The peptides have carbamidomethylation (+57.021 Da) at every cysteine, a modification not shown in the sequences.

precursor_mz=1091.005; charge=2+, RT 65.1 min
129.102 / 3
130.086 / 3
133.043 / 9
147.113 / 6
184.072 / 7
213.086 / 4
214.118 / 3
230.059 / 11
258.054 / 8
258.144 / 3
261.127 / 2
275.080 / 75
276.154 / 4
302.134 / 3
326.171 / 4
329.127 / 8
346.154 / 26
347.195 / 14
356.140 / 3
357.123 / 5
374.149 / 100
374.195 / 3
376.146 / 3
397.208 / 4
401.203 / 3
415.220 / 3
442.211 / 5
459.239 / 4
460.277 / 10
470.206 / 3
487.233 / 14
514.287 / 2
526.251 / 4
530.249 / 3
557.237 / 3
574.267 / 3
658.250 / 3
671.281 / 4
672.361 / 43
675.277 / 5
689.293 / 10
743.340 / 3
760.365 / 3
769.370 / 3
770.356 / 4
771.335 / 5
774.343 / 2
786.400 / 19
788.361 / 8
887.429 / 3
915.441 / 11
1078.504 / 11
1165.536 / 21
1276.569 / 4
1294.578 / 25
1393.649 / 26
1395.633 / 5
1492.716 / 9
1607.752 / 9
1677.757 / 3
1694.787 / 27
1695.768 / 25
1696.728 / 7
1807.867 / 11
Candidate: CNVISDVVESYENPDIAEK (confidence 0.99)
Calculated monoisotopic mass: 2179.9943 Da
Share of listed intensity explained: 86%
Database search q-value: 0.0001
Measured neutral mass: 2179.995 Da
What each peak is: {"b3": 374.149, "b2": 275.080, "y6": 672.361, "y15": 1694.787, "y12": 1393.649, "a3": 346.154, "y11": 1294.578, "y10": 1165.536, "y7": 786.400, "y3": 347.195, "b4": 487.233, "y8": 915.441, "y16": 1807.867, "y9": 1078.504, "y4": 460.277, "b6": 689.293, "a1": 133.043, "y14": 1607.752, "y13": 1492.716, "b7": 788.361, "b2-NH3": 258.054, "y1": 147.113, "b3-NH3": 357.123, "b7-NH3": 771.335, "internal PDIAE": 526.251, "a4": 459.239, "y11-H2O": 1276.569, "internal PDIA": 397.208, "b6-H2O": 671.281, "y2": 276.154, "b7-H2O": 770.356, "internal PDI": 326.171, "internal PD": 213.086, "y2-H2O": 258.144, "internal VISD": 415.220, "b4-NH3": 470.206, "b8": 887.429, "y1-H2O": 129.102, "b5": 574.267, "internal SDVV": 401.203, "b3-H2O": 356.140, "y7-NH3": 769.370, "a7": 760.365, "y1-NH3": 130.086, "internal SDV": 302.134, "y15-NH3": 1677.757, "b5-NH3": 557.237, "internal NV": 214.118}

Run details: Sample conditions: organism: Metallosphaera javensis; material: whole cells; treatment: none (host monoculture). The peptides come from proteins digested with trypsin. Acquisition details: instrument Orbitrap Exploris 480, fragmentation HCD.